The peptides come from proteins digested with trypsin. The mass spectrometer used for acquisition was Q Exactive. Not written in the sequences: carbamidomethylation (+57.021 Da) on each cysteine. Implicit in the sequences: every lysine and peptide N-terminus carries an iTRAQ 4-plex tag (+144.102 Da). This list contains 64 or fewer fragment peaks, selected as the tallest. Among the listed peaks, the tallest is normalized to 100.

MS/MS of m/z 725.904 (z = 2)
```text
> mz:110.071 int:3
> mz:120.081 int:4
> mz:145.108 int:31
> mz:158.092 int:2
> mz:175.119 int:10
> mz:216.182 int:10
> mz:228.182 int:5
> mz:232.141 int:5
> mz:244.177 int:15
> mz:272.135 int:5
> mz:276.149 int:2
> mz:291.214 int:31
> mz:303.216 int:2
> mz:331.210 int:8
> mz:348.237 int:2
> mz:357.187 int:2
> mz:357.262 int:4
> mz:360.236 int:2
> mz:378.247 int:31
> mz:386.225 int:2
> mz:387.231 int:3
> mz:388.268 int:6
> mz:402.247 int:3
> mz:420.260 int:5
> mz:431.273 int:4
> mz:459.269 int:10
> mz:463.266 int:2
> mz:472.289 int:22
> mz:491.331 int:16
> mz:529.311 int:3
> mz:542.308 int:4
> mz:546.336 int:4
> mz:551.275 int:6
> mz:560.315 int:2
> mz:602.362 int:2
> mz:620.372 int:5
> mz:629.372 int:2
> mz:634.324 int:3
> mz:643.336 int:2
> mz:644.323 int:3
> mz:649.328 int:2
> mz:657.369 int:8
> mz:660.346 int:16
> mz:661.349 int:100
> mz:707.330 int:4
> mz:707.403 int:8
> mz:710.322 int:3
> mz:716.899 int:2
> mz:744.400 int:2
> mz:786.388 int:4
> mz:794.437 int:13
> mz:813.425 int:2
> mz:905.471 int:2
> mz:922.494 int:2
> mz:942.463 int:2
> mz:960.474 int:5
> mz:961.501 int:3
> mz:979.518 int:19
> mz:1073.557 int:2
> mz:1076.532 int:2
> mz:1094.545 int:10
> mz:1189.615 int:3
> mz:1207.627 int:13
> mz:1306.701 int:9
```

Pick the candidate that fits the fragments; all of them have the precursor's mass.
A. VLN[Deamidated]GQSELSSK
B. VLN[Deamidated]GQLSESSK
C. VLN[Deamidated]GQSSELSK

Candidate C, VLN[Deamidated]GQSSELSK.

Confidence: very strong
Peak identities: [(145.11, "whole tag"), (216.18, "a1"), (244.18, "b1"), (291.21, "y1"), (357.26, "b2"), (360.24, "y2-H2O"), (378.25, "y2"), (472.29, "b3"), (491.33, "y3"), (529.31, "b4"), (602.36, "y4-H2O"), (620.37, "y4"), (629.37, "a5"), (657.37, "b5"), (707.40, "y5"), (716.90, "precursor-H2O++"), (744.40, "b6"), (794.44, "y6"), (813.43, "b7-H2O"), (905.47, "y7-NH3"), (922.49, "y7"), (942.46, "b8-H2O"), (960.47, "b8"), (961.50, "y8-H2O"), (979.52, "y8"), (1073.56, "b9"), (1076.53, "y9-H2O"), (1094.55, "y9"), (1189.62, "y10-H2O"), (1207.63, "y10")]